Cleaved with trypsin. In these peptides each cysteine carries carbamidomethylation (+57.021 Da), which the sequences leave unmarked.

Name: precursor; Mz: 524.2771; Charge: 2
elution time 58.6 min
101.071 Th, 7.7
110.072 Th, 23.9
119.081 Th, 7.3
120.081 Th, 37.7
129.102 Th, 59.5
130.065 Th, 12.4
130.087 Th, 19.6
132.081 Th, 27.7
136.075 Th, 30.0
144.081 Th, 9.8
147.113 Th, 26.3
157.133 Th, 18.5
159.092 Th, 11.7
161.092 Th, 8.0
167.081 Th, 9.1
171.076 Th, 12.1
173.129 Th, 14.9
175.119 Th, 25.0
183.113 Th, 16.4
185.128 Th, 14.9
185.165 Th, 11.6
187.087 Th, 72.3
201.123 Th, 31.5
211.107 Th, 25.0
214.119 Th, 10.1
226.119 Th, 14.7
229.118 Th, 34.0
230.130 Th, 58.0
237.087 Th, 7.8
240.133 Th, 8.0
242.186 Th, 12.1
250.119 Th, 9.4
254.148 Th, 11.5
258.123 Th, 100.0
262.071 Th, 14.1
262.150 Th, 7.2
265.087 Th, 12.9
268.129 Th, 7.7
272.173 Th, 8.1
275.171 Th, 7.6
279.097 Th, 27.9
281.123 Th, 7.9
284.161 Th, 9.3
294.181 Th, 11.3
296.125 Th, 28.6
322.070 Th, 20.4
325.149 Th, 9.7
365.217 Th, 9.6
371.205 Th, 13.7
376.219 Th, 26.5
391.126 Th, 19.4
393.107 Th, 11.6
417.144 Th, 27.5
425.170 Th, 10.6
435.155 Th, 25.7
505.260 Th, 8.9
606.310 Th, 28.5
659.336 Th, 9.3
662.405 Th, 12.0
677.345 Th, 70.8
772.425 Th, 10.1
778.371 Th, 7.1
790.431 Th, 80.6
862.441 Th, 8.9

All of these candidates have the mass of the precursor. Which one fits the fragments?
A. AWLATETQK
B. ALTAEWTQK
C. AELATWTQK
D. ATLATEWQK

Answer: A
The matched b and y ions number 9 for A, 4 for B, 3 for C and 2 for D.

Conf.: 99%
Identified fragments: b2 258.12; y7 790.43; y6 677.35; y1-H2O 129.10; a2 230.13; y5 606.31; y3 376.22; y1 147.11; y1-NH3 130.09; b3 371.21; imm(W) 159.09; y7-H2O 772.43; y6-H2O 659.34; y4 505.26; imm(Q) 101.07; y2 275.17